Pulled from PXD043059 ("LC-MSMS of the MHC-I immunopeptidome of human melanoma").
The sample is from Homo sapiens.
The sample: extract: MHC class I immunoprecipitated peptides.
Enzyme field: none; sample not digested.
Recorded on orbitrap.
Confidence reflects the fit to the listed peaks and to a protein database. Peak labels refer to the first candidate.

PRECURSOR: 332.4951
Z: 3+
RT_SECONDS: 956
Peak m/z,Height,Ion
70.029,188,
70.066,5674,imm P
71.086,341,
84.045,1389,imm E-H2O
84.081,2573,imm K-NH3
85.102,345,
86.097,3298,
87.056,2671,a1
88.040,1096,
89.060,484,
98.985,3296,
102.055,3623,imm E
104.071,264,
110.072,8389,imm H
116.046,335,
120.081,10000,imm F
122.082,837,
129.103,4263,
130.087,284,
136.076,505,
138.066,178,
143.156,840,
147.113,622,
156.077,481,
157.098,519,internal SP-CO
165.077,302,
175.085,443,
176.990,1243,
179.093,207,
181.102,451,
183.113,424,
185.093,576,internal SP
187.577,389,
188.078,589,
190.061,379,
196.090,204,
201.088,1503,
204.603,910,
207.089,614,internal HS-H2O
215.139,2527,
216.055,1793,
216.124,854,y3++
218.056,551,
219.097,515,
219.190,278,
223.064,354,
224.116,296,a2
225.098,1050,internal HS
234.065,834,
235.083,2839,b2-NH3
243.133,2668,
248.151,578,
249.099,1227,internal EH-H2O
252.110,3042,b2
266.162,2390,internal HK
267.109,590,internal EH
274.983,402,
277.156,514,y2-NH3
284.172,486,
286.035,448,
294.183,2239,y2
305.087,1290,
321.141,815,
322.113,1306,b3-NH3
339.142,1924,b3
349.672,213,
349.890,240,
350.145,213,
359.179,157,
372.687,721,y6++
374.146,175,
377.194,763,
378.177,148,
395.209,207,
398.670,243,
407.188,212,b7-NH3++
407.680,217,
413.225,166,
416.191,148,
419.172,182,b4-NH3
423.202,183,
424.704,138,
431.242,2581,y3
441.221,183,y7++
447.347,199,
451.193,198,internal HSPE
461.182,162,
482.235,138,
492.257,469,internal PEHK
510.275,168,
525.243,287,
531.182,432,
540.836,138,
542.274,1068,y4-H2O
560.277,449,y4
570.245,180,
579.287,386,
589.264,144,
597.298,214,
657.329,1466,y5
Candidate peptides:
* NHSPEHKF | 0.99
PTMs: none
Molecular formula: C44H62N14O13
Explained intensity: 58%
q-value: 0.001
Taxon: Homo sapiens
Neutral mass: 994.463 Da